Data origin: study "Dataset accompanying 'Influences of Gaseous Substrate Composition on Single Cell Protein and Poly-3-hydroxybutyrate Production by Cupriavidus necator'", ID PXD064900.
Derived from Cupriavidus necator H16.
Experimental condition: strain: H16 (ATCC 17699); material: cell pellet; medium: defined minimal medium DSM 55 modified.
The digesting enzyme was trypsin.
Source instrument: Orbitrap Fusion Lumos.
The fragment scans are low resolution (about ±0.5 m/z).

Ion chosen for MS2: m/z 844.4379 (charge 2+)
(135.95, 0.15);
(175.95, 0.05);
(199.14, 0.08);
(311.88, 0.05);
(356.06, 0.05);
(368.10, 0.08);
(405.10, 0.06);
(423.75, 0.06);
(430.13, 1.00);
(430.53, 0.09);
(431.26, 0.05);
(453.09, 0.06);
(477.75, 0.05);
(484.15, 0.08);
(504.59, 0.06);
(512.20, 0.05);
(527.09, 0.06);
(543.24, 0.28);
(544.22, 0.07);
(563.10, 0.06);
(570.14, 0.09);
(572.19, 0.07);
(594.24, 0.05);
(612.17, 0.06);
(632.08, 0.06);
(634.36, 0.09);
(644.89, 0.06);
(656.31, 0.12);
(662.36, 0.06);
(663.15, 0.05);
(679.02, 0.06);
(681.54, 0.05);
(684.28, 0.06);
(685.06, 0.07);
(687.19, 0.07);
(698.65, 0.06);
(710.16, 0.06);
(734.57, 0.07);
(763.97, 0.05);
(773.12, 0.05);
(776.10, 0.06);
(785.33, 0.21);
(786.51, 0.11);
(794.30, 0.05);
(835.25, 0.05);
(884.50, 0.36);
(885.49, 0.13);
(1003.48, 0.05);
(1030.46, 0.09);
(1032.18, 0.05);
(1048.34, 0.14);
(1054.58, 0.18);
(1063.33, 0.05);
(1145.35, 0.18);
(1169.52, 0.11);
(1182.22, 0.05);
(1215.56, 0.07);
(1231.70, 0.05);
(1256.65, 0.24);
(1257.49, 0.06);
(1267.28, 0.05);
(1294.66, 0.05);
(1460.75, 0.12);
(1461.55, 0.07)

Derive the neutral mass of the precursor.
1686.861 Da = 2 × (m/z − 1.00728).

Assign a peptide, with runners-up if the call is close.
AGVGM(+15.99)SDGLVELIPSAR
Conf.: 99%

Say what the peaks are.
430.13 y4, 543.24 y5, 544.22 y5 13C, 634.36 b7, 656.31 y6, 785.33 y7, 786.51 y7 13C, 884.50 y8, 885.49 y8 13C, 1054.58 y10, 1145.35 b12, 1169.52 y11, 1256.65 y12, 1257.49 y12 13C, 1460.75 y14, 1461.55 y14 13C

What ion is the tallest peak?
The ion y4 accounts for m/z 430.13: the last 4 residues (PSAR), charge 1+.

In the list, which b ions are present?
b7 and b12.

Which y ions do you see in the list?
y4, y5, y6, y7, y8, y10, y11, y12 and y14.